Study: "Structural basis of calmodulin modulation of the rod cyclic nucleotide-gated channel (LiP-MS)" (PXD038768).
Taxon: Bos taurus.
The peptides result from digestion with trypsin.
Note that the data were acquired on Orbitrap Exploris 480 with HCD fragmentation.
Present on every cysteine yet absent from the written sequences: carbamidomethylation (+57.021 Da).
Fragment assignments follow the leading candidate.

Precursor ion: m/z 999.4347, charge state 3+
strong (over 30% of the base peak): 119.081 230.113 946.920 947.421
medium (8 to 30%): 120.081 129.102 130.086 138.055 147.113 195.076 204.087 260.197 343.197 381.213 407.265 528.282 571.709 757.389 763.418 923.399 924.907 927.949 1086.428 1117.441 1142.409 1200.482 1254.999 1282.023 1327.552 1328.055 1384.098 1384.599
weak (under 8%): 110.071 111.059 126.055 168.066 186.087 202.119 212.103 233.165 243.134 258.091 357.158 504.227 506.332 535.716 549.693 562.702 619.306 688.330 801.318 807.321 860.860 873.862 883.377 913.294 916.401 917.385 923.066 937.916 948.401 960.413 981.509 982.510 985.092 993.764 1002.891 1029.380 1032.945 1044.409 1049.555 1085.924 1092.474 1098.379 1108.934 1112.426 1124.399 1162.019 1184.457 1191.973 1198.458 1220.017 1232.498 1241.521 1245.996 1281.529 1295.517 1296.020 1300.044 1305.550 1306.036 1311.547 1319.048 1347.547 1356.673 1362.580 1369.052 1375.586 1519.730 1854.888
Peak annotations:
immonium H	110.071
immonium F	120.081
y1-H2O	129.102
y1-NH3	130.086
y1	147.113
internal GQ	186.087
a2	202.119
b2-H2O	212.103
b2	230.113
internal PC	258.091
y2	260.197
b3	343.197
internal PCV	357.158
y3	407.265
internal PCVF	504.227
y4	506.332
y6	763.418
b8-H2O	801.318
y25^3+	923.066
y25^3+ isotope	923.399
y16^2+	927.949
precursor-NH3^3+	993.764
y18^2+	1032.945
b20-H2O^2+	1044.409
b21-NH3^2+	1108.934
b21^2+	1117.441
b11-H2O	1124.399
b11	1142.409
y22^2+	1241.521
b24^2+	1295.517
b24^2+ isotope	1296.020
y24-NH3^2+	1319.048
y24^2+	1327.552
y24^2+ isotope	1328.055
y12	1356.673
b25^2+	1369.052
y25-NH3^2+	1375.586
y25^2+	1384.098
y25^2+ isotope	1384.599
y13	1519.730
y16	1854.888
Possible sequences:
1. TQLGDCSGIGDPTHYGYSTGQPCVFIK plus a calcium ion in place of two protons (+37.947 Da), site not determined: 90%
Precursor neutral mass: 2995.282 Da